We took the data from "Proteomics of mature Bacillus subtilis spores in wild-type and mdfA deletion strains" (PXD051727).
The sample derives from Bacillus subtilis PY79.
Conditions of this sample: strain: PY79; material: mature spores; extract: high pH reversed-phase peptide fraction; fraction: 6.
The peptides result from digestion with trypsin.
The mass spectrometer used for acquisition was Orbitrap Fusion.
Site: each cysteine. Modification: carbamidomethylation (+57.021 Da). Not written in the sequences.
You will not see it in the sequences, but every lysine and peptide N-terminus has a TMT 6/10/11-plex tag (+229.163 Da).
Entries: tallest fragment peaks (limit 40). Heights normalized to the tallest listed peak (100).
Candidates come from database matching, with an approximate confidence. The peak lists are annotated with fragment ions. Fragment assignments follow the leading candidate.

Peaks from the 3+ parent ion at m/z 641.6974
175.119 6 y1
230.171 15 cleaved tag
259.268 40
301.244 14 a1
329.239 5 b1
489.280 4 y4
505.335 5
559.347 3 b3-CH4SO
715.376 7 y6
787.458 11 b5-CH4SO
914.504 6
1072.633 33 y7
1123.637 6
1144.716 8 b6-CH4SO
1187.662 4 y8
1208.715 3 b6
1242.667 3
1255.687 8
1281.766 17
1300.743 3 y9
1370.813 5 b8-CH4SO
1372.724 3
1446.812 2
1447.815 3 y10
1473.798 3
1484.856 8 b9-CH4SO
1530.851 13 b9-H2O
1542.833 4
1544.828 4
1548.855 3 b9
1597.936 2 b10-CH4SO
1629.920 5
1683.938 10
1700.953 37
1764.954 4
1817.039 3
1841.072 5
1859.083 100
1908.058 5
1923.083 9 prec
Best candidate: VM[Oxidation]FIDKPENLSR
Conf.: 0.99
Mods: oxidation on M2
Chemical formula: C80[13C]8H145N19[15N]2O24S
Stretches of unproven order: P7-E8, L10-S11